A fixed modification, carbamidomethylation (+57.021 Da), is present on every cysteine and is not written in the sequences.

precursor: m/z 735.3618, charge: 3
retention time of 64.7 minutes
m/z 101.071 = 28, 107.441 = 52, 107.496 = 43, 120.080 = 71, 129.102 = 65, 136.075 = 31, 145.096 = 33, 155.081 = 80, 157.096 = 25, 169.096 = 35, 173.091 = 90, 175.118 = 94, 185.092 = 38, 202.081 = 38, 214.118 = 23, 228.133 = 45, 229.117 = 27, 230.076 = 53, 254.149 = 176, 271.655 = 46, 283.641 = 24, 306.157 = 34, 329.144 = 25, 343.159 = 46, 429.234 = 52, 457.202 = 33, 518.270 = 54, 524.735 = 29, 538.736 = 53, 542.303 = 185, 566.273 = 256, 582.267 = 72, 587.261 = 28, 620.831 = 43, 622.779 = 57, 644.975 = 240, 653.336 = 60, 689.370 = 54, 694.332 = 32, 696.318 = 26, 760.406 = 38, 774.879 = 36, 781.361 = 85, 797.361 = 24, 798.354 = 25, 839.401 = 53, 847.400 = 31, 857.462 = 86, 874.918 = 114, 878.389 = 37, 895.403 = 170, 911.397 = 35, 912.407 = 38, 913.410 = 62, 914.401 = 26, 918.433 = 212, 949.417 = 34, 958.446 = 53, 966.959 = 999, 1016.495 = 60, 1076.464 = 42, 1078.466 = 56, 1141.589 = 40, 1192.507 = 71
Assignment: ATVPSAEQDREYPAFPVNGR
Certainty: 99%
Modifications: none
Calculated monoisotopic mass: 2203.0658 Da
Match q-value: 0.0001
Source protein: demethylphylloquinone reductase (Mp_3g24790, A0AAF6B4G7)
Location: 393-412
Organism: Marchantia polymorpha
Measured neutral mass: 2203.064 Da
Peak annotations: 966.959 [y17(2+)]; 644.975 [y17(3+)]; 918.433 [y16(2+)]; 542.303 [y5]; 254.149 [b3-H2O]; 874.918 [y15(2+)]; 175.118 [y1]; 173.091 [b2]; 857.462 [y8]; 155.081 [b2-H2O]; 120.080 [immonium F]; 653.336 [y11(2+)]; 1016.495 [y18(2+)]; 689.370 [y6]; 839.401 [y14(2+)]; 958.446 [y17-NH3(2+)]; 429.234 [y8(2+)]; 271.655 [y5(2+)]; 760.406 [y7]; 185.092 [int. PS]; 774.879 [y13(2+)]; 169.096 [int. PA]; 145.096 [a2]; 136.075 [immonium Y]; 101.071 [immonium Q]; 329.144 [int. AEQ]; 157.096 [int. PS-CO]; 214.118 [int. VN]

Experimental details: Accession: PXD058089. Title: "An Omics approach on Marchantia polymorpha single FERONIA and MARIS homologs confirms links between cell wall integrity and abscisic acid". The sample material stems from Marchantia polymorpha. Sample conditions: run type: fraction series; material: thallus with rhizoids; pooled conditions: Tak-1, Tak-2, Mpfer-1, Mpmri-1; extract: strong cation exchange fractionation; fraction: SCX fraction 7. Protein cleavage by trypsin. Tandem mass spectra were obtained on Q Exactive Plus by means of HCD fragmentation.